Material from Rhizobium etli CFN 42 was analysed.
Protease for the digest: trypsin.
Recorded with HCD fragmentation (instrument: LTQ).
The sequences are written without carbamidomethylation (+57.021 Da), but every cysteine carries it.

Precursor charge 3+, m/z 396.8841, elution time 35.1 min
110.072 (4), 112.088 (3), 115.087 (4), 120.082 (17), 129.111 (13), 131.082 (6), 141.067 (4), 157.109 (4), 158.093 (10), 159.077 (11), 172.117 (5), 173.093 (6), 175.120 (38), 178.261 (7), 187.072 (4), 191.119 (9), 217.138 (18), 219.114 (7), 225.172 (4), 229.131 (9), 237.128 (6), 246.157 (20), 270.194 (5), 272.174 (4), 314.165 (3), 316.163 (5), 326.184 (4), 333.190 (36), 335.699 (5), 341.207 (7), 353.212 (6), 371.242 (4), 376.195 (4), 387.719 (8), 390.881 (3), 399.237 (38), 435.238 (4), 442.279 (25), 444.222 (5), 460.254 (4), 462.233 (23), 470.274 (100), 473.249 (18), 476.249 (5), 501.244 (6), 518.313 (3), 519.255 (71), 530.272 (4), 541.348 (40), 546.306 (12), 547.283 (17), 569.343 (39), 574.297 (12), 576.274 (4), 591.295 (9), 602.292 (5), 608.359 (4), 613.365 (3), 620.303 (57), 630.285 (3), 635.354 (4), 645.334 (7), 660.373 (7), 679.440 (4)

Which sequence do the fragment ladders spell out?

The precursor at m/z 396.8841 with charge 3+ has a neutral mass of 1187.630 Da.

With water plus a proton (19.018) as the starting point, the y ladder from the C-terminus reads:
y1 175.120: +156.102 = R
y2 246.157: +71.037 = A
y3 333.190: +87.033 = S
y4 462.233: +129.043 = E
y5 519.255: +57.022 = G
y6 620.303: +101.048 = T
MH+ exceeds the last y ion by 568.33, corresponding to a gap, not read here

The b series is read from the N-terminus and starts from a proton (1.007):
b2 270.194: +269.187 = possibly L/I + R
b3 399.237: +129.043 = E
b4 470.274: +71.037 = A
b5 569.343: +99.069 = V

These singly charged ions give only part of the sequence: {269.187}EAVTGESAR.

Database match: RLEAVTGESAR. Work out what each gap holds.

- RL: calculated 269.185, observed 269.187
Calculated mass 1187.626 Da; observed 1187.630 Da.

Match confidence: 0.99
What each peak is:
- 175.120: y1
- 246.157: y2
- 333.190: y3
- 462.233: y4
- 519.255: y5
- 620.303: y6
- 270.194: b2
- 399.237: b3
- 470.274: b4
- 569.343: b5
- 335.699: b6^2+
- 157.109: y1-H2O
- 158.093: y1-NH3
- 229.131: y2-NH3
- 316.163: y3-NH3
- 444.222: y4-H2O
- 501.244: y5-H2O
- 602.292: y6-H2O
- 191.119: b3-H2O^2+
- 371.242: a3
- 442.279: a4
- 541.348: a5
- 390.881: prec-H2O^3+
- 131.082: int TG-CO
- 141.067: int TG-H2O
- 159.077: int TG
- 187.072: int GE
- 112.088: immonium R-NH3